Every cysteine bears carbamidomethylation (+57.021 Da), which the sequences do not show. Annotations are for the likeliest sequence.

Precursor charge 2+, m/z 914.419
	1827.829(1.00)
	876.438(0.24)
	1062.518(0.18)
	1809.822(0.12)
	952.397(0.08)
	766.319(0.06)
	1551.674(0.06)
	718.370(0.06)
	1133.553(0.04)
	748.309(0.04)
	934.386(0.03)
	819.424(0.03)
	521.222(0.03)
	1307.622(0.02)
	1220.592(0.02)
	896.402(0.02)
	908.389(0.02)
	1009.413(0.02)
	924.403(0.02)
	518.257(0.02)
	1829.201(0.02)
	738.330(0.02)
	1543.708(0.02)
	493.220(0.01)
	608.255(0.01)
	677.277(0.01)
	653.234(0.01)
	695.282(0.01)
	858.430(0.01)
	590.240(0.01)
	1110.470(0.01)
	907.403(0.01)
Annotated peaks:
y4	518.257
y6	718.370
y7	819.424
y8	876.438
y9	1062.518
y10	1133.553
y11	1220.592
y12	1307.622
y14	1551.674
b4	521.222
b5	608.255
b6	695.282
b7	766.319
b8	952.397
b9	1009.413
b10	1110.470
y8-H2O	858.430
b5-H2O	590.240
b6-H2O	677.277
b7-H2O	748.309
b8-H2O	934.386
a7	738.330
a8	924.403
p	1827.829
Ranking:
  YLDESSAWGTSLDEVR [0.99]
Modified residues: none
Calculated mass: 1826.8323 Da
Intensity explained: 90%
Cleavages seen: 9 of 15
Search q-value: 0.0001

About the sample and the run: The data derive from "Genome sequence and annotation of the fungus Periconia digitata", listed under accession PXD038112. Taxonomy: Periconia digitata. Proteins were digested with trypsin. The instrument was timsTOF Pro.